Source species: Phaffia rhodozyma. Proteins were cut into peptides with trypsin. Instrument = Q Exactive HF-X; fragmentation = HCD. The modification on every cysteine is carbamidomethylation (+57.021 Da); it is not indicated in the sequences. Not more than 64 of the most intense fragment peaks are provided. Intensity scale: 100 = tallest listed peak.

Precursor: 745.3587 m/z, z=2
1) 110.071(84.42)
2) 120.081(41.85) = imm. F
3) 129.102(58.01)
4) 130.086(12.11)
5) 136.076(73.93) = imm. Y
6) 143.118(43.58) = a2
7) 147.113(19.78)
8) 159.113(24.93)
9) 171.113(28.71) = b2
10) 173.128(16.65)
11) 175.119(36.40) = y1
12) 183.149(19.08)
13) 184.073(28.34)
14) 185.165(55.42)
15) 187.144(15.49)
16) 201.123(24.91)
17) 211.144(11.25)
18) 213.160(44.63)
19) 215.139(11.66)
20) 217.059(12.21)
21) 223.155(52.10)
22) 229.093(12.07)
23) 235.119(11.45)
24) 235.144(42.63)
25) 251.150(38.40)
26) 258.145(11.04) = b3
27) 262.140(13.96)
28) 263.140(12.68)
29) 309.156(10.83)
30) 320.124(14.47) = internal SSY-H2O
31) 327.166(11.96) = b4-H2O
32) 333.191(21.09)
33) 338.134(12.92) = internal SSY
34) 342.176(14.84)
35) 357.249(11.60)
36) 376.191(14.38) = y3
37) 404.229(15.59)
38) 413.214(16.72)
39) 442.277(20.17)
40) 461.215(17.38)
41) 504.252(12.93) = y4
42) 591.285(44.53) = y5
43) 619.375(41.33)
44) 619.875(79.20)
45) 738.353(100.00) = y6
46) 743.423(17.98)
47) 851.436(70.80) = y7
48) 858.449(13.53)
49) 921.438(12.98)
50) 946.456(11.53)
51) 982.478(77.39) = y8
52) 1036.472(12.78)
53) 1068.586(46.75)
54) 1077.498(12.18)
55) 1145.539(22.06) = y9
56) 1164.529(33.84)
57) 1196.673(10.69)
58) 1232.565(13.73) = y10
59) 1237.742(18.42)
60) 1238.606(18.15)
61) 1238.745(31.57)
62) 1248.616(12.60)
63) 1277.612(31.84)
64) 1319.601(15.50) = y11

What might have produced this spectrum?
GLSSYMIFSQSNR
Certainty: very strong